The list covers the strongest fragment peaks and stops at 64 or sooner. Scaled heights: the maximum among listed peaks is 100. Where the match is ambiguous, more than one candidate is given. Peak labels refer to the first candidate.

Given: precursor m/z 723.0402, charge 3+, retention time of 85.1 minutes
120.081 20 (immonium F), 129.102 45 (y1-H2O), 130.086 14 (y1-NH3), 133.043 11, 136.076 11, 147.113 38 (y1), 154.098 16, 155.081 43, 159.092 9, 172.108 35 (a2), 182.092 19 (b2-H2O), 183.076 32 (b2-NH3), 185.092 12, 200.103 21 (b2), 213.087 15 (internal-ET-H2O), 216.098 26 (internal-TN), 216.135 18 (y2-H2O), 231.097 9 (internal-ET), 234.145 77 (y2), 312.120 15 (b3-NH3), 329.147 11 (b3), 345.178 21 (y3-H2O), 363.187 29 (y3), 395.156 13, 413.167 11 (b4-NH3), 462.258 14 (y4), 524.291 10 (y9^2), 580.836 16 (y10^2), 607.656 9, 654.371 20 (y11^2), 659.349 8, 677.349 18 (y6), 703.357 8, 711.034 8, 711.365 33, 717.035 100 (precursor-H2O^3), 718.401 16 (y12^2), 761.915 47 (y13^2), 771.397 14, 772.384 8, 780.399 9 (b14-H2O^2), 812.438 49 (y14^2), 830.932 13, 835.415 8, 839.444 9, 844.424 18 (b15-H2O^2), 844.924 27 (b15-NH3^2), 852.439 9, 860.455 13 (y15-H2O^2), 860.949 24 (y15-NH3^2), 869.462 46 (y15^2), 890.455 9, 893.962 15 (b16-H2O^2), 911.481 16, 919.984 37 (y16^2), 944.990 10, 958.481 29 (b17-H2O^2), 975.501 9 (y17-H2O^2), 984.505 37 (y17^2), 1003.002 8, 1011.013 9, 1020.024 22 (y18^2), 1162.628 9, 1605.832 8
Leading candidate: QAETNTSQFLRTLSQVESK (99%)
PTMs: none; Calculated mass: 2166.0917 Da; Explained intensity: 77%; Bond coverage: 15 of 18; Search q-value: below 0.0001; From protein: Mediator of RNA polymerase II transcription subunit 11 (LOC113506954, A0A7E5WXN1); Residues: 41-59

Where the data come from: In terms of species, the sample is from Trichoplusia ni. The sample: strain: High Five cells; material: purified recombinant human UBR4/KCMF1/CALM1 complex with copurified insect proteins; extract: HisTrap affinity and size-exclusion purification. Protease: trypsin. Mass spectrometer: Orbitrap Exploris 480. Fragmentation method: HCD.